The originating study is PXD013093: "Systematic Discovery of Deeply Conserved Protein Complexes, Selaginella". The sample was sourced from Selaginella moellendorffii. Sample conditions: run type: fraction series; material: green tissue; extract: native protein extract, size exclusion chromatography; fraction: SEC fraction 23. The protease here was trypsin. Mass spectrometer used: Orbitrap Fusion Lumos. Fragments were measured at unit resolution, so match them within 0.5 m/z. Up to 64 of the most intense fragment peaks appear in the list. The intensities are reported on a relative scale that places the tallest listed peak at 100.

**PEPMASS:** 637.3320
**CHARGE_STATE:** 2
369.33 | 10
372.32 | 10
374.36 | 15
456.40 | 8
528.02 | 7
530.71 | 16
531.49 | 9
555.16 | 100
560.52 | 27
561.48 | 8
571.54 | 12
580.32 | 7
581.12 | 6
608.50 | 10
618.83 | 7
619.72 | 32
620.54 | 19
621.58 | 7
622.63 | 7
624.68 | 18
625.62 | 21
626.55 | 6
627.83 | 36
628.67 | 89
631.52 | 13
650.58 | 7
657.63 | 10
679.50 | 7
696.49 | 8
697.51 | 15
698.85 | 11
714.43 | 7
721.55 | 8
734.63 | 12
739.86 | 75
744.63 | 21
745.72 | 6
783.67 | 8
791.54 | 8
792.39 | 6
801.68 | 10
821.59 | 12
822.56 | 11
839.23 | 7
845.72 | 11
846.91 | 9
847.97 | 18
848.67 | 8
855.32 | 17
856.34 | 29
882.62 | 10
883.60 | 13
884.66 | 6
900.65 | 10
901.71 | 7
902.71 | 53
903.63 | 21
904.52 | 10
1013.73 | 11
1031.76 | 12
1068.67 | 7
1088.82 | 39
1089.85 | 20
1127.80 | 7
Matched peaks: {"374.36": "y3", "560.52": "y4", "631.52": "y5", "744.63": "y6", "845.72": "y7", "902.71": "y8", "1031.76": "y9", "1088.82": "y10", "372.32": "b4", "714.43": "b8", "900.65": "b9", "1013.73": "b10", "1127.80": "b11", "696.49": "b8-H2O", "697.51": "b8-NH3", "882.62": "b9-H2O", "883.60": "b9-NH3", "628.67": "prec-H2O^2+", "561.48": "y4 isotope", "745.72": "y6 isotope", "901.71": "b9 isotope", "903.63": "y8 isotope", "1089.85": "y10 isotope"}
ID: NAGEGTIAWLNK
Assignment confidence: 0.99
Mods: none; Formula: C56H88N16O18; Cleavages seen: 10 of 11; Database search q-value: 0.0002; Residues whose order the peaks leave open: N1-A2